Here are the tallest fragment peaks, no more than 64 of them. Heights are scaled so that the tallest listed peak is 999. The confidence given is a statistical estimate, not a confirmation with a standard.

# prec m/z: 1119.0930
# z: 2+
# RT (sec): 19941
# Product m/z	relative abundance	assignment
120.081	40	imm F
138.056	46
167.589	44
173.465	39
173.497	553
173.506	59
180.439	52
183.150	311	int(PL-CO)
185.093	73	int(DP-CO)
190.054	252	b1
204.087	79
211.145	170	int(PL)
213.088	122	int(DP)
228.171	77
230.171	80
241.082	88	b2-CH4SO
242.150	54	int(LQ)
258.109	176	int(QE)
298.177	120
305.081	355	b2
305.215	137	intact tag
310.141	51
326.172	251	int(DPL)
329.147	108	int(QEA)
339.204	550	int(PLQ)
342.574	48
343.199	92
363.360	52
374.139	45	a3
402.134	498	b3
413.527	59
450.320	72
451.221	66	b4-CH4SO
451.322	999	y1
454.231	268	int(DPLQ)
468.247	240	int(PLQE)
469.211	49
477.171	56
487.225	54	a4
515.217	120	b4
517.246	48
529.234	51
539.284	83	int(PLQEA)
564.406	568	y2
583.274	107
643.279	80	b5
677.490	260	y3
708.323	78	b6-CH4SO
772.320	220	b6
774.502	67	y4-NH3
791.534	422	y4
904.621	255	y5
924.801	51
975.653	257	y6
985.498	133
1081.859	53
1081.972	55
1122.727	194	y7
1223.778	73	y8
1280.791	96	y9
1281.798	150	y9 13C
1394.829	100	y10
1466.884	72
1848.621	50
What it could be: {"[+42.0106]-M[+15.9949]DPLQEANGTFALNLLK[+304.2071]": "99%"}
Molecular formula: C93[13C]7H162N22[15N]2O31S
Monoisotopic mass: 2236.1734 Da
Bond coverage: 16 of 16

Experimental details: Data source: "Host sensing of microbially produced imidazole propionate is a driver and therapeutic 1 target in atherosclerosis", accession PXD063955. The material is from Mus musculus. Digestion protease: trypsin. The fragmentation method was HCD, and the measurements were made on Orbitrap Fusion.